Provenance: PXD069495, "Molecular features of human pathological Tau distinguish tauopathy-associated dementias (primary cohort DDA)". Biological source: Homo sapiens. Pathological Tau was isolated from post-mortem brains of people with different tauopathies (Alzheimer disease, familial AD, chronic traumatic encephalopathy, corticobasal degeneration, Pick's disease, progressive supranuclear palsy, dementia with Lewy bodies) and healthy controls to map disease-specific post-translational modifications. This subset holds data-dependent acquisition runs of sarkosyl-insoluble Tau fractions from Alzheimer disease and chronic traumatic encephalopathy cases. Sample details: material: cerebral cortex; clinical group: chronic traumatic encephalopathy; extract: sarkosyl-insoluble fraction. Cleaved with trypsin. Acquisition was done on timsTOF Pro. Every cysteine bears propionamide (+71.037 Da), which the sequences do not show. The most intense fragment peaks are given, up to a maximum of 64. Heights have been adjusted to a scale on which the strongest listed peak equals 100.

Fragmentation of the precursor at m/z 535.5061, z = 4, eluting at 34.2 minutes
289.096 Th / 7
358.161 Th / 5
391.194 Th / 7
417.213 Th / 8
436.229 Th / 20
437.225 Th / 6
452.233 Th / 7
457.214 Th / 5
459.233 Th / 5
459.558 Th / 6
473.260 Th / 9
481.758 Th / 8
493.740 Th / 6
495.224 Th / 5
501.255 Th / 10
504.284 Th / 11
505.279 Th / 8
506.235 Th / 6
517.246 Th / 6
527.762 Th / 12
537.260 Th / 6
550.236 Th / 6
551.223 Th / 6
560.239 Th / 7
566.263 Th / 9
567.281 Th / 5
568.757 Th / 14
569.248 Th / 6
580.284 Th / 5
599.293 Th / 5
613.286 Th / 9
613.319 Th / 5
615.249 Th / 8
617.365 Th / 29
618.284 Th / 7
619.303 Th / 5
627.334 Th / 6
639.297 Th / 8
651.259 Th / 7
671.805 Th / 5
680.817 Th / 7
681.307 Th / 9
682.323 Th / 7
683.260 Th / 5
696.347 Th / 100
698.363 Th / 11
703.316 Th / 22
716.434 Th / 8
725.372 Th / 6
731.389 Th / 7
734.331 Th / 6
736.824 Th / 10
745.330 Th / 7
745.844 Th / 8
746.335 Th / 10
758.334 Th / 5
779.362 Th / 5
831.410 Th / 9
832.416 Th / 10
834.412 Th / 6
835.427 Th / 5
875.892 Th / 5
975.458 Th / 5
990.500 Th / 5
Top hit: YKPVCNQVECHPYFNR
Probability: 99%
Mods: only the fixed ones; Calculated mass: 2137.9826 Da; Mass error: +5.9 ppm; Cleavages seen: 8 of 15; From protein: Aldo-keto reductase family 1 member C3 (AKR1C3, P42330); Position in protein: 184-199; Residues whose order the peaks leave open: Y1-P3, V4-N6, E9-C10, F14-R16
What each peak is:
ion	m/z
y3+	436.229
y4+	599.293
y5+	696.347
y6++	417.213
y8++	568.757
y9++	618.284
y10++	682.323
y13++	875.892
y8-NH3++	560.239
b8-NH3++	493.740